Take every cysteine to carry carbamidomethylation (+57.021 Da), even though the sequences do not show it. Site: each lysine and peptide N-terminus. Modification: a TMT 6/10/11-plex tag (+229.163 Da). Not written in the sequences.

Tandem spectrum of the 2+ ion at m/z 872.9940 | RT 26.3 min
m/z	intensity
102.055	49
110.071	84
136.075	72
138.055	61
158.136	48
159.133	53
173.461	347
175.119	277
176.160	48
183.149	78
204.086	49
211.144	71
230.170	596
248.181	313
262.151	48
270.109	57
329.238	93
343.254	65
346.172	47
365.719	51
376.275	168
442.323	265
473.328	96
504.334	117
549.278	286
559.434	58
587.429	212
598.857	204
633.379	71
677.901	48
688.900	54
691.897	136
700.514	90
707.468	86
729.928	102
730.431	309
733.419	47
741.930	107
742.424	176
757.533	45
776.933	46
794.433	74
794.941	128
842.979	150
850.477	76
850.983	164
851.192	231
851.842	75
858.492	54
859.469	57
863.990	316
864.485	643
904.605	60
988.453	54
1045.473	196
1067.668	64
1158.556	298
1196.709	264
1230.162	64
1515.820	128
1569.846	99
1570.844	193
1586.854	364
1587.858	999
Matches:
1. KLGFYEWTSR (99%)
PTMs: only the fixed ones
Elemental formula: C77[13C]8H127N17[15N]2O20
Monoisotopic mass: 1743.9714 Da
Matched intensity: 43%
Protein match: Alpha-galactosidase A (GLA, P06280)
Residues: 393-402
Measured neutral mass: 1743.973 Da
Order not fixed by the main ion series: none
Ion assignments: 175.12 y1, 262.15 y2, 549.28 y4, 988.45 y7, 1045.47 y8, 1158.56 y9, 587.43 b1, 700.51 b2, 757.53 b3, 904.61 b4, 1067.67 b5, 1196.71 b6, 598.86 b6²⁺, 691.90 b7²⁺, 742.42 b8²⁺, 346.17 y3-NH3, 733.42 b8-H2O²⁺, 776.93 b9-H2O²⁺, 559.43 a1, 863.99 precursor-H2O²⁺, 864.49 precursor-NH3²⁺, 102.06 immonium E, 136.08 immonium Y, 230.17 tag ion

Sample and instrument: The sample is from Homo sapiens. Conditions of this sample: material: sperm from semen; clinical group: normal. Digestion was done with trypsin. Which instrument and fragmentation? Orbitrap Fusion and HCD.